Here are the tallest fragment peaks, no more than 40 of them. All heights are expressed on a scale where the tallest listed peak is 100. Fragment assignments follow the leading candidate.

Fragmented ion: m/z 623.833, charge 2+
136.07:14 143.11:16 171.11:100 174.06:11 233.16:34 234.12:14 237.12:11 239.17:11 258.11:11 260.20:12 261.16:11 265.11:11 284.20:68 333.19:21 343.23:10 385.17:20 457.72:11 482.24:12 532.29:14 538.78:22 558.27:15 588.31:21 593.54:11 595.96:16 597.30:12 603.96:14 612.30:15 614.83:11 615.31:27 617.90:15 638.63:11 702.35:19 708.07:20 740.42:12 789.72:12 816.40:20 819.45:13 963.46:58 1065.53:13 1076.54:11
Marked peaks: 333.19 y2 +WK, 588.31 y5 +GPT, 702.35 y6 +N, 816.40 y7 +N, 963.46 y8 +F, 482.24 y8^2+, 1076.54 y9 +I, 538.78 y9^2+, 171.11 b2 +GI, 284.20 b3 +I, 614.83 precursor-H2O^2+, 615.31 precursor-NH3^2+, 233.16 int(IF-CO), 261.16 int(IF)
Peptide matches:
1. GIIFNNGPTWK (prob. 99%)
Modified residues: none | Calculated mass: 1245.6506 Da | Intensity explained: 56% | Bond coverage: 6 of 10 | Observed mass: 1245.651 Da | Order taken from the database: G1-I2, G7-T9, W10-K11

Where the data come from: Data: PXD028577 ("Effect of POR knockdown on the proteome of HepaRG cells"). Biological source: Homo sapiens. Recorded for this sample: strain: HepaRG; material: differentiated HepaRG cells; genotype: vector control. Digestion enzyme: trypsin. Recorded on 6550 iFunnel Q-TOF LC/MS.